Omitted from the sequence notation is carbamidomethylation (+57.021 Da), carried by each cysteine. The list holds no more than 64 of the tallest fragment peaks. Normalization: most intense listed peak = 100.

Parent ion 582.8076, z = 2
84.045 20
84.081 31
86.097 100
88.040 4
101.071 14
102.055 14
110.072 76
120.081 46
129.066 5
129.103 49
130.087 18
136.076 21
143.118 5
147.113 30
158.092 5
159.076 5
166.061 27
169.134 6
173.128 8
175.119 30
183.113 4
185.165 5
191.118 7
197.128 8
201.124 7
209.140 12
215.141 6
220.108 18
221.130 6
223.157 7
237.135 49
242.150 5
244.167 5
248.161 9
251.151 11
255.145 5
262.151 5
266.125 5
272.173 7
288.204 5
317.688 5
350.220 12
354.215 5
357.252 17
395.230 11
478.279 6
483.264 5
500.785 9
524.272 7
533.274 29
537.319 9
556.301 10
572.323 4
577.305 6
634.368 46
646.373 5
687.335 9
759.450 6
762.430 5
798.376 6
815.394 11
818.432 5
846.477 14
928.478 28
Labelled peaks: 147.113 y1 | 248.161 y2 | 395.230 y3 | 524.272 y4 | 687.335 y5 | 815.394 y6 | 928.478 y7 | 533.274 y8²⁺ | 237.135 b2 | 350.220 b3 | 478.279 b4 | 129.103 y1-H2O | 130.087 y1-NH3 | 209.140 a2 | 223.157 int HL-CO | 242.150 int LQ | 251.151 int HL | 84.045 imm. E-H2O | 84.081 imm. K-NH3 | 86.097 imm. L/I | 101.071 imm. Q | 102.055 imm. E | 110.072 imm. H | 120.081 imm. F | 136.076 imm. Y
Peptide: VHLQYEFTK, very strong
Elemental formula: C55H81N13O15; Monoisotopic mass: 1163.5975 Da; Precursor neutral mass: 1163.601 Da; Order not fixed by the main ion series: none

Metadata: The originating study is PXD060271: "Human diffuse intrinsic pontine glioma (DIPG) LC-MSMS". Taxon: Homo sapiens. Whole cell lysates pulled down with anti-Flag affinity gel; eluates run on SDS-PAGE, Coomassie-stained, all bands excised and in-gel digested; LC-MS/MS on Q Exactive HF; proteins searched against human UniProt at 1% FDR. Experimental condition: material: cells; extract: anti-Flag immunoprecipitation. Proteins were digested with trypsin. Instrument used: Q Exactive HF. Fragmentation used: HCD.